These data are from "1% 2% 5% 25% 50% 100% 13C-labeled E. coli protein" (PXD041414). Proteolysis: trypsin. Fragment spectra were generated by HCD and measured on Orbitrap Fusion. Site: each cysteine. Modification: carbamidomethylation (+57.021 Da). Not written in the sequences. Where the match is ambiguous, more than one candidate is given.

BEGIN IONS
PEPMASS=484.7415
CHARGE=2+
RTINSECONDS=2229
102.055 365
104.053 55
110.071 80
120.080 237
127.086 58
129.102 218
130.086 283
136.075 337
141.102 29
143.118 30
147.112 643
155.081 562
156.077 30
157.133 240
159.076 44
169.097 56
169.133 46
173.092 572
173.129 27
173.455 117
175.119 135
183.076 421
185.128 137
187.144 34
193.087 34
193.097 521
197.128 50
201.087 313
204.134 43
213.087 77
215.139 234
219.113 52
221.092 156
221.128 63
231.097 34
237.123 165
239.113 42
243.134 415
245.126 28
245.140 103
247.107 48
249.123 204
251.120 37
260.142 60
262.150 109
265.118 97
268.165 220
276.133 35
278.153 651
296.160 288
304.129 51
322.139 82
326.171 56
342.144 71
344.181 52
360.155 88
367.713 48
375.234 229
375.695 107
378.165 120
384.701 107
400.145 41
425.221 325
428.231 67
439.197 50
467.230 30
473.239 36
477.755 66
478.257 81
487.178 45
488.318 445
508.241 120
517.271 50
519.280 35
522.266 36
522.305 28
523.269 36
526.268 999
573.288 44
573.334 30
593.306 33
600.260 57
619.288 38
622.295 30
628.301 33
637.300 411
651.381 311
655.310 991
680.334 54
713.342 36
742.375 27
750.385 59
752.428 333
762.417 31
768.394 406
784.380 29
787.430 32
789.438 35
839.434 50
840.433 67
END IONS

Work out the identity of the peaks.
{"147.112": "y1", "278.153": "y2", "425.221": "y3", "526.268": "y4", "655.310": "y5", "768.394": "y6", "384.701": "y6++", "839.434": "y7", "201.087": "b2", "129.102": "y1-H2O", "130.086": "y1-NH3", "260.142": "y2-H2O", "637.300": "y5-H2O", "750.385": "y6-H2O", "375.695": "y6-H2O++", "183.076": "b2-H2O", "296.160": "b3-H2O", "102.055": "a1", "173.092": "a2", "157.133": "internal AL-CO", "185.128": "internal AL", "213.087": "internal ET-H2O", "215.139": "internal LE-CO", "221.128": "internal TF-CO", "231.097": "internal ET", "243.134": "internal LE", "249.123": "internal TF", "326.171": "internal LET-H2O", "344.181": "internal LET", "360.155": "internal ETF-H2O", "378.165": "internal ETF", "104.053": "M immonium", "120.080": "F immonium"}

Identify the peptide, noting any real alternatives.
EALETFMK, 0.99

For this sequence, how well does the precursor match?
The theoretical m/z is 484.7415, which gives an error of 0.0 ppm.